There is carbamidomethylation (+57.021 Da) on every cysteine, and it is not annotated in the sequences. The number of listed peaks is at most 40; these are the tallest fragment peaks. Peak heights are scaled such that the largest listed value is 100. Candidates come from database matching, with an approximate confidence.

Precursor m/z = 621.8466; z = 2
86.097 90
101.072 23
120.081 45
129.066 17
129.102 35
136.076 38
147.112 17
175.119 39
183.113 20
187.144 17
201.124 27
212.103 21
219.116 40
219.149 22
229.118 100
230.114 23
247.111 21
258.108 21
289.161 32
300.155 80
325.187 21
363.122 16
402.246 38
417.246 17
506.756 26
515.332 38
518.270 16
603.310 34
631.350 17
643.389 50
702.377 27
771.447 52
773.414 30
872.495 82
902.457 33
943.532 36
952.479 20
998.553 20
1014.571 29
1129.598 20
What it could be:
1. LDAATQQLLNR | 99%
Elemental formula: C52H91N17O18; Monoisotopic mass: 1241.6728 Da; Precursor mass error: +4.7 ppm; Bonds covered: 10 of 10; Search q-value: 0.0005; Protein match: ATP synthase subunit alpha (PSYICH_LOCUS15136, A0A9P0DC57); Protein positions: 451-461; Measured neutral mass: 1241.679 Da; Order not fixed by the main ion series: none
What each peak is:
m/z 175.119: y1
m/z 289.161: y2
m/z 402.246: y3
m/z 515.332: y4
m/z 643.389: y5
m/z 771.447: y6
m/z 872.495: y7
m/z 943.532: y8
m/z 1014.571: y9
m/z 1129.598: y10
m/z 229.118: b2
m/z 300.155: b3
m/z 201.124: a2
m/z 212.103: int(TQ-H2O)
m/z 230.114: int(TQ)
m/z 258.108: int(DAA)
m/z 86.097: immonium L/I
m/z 101.072: immonium Q

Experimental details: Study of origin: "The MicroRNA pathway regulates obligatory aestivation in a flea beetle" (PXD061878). Sample source (organism): Psylliodes chrysocephalus. Recorded for this sample: material: whole body, adult females (pool of 4). The enzyme used for digestion was trypsin. Instrument: Q Exactive, HCD.